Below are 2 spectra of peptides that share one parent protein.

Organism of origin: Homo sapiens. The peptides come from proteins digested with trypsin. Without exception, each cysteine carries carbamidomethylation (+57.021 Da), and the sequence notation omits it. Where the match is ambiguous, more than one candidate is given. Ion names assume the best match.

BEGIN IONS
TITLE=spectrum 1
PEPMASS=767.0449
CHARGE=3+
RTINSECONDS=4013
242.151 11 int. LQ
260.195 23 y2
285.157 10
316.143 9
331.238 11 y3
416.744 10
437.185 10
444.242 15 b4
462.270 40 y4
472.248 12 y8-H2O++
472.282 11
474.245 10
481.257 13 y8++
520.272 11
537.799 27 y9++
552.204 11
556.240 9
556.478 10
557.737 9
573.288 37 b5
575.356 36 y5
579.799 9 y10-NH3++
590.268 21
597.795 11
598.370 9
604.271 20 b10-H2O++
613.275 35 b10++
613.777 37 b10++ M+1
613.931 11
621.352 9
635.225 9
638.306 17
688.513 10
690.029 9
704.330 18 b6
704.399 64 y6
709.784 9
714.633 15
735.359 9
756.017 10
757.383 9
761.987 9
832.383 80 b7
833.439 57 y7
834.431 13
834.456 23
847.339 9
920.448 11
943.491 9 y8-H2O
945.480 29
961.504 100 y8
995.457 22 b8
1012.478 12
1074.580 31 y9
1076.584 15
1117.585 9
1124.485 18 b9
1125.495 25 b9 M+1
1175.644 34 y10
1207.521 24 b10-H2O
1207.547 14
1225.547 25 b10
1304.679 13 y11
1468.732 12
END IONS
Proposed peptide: KSDLEMQYETLQEELMALK
Reliability: 0.99

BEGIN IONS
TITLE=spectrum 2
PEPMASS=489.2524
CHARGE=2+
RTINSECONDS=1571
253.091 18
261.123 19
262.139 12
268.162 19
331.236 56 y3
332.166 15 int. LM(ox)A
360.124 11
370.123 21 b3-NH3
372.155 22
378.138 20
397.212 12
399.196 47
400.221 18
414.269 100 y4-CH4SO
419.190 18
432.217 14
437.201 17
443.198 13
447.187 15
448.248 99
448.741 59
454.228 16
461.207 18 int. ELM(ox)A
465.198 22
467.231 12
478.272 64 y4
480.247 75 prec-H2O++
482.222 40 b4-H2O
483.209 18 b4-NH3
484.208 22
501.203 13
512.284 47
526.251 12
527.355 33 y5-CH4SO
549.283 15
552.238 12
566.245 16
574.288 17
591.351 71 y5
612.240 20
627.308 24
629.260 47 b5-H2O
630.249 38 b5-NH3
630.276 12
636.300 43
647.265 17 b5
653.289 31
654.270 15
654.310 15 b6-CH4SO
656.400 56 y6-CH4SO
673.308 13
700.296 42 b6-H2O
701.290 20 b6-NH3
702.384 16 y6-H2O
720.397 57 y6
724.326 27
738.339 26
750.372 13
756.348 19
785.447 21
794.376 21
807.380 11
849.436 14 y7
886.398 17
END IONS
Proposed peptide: QEELM(ox)ALK
Reliability: 0.99

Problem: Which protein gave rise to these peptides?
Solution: Keratin, type I cytoskeletal 9 (KRT9, P35527).

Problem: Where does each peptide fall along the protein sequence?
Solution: KSDLEMQYETLQEELMALK (271-289), QEELMALK (282-289).

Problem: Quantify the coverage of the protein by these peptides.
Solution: Sequence coverage: 19/623 residues, 3%.